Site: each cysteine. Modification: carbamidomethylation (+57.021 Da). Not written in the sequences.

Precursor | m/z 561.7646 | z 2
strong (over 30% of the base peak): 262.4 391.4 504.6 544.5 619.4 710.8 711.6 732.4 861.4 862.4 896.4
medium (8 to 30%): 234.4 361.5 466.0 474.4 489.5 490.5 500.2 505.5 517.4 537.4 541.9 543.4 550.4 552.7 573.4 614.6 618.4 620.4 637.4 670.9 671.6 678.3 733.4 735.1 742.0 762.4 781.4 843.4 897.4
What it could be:
* NFEIEEWR [confident, 99%]
Calculated monoisotopic mass: 1121.5142 Da | Error: +0.4 ppm | Explained intensity: 52% | Bonds covered: 5 of 7 | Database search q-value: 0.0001 | Protein: Elongation factor 3 (CHLRE_04g222700v5, A8ISZ1) | Taxon: Chlamydomonas reinhardtii
Fragment matches:
mz,ion
861.4,y6
732.4,y5
619.4,y4
862.4,y6 iso1
391.4,b3
504.6,b4
262.4,b2
234.4,a2
733.4,y5 iso1
490.5,y3
361.5,y2
505.5,b4 iso1
620.4,y4 iso1
762.4,b6

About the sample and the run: The specimen is from Chlamydomonas reinhardtii. Conditions of this sample: run type: fraction series; material: whole cells; fraction: 50. Proteins were cut into peptides with trypsin. Precursor fragmentation: CID. Expect fragment mass errors of up to 0.5 m/z.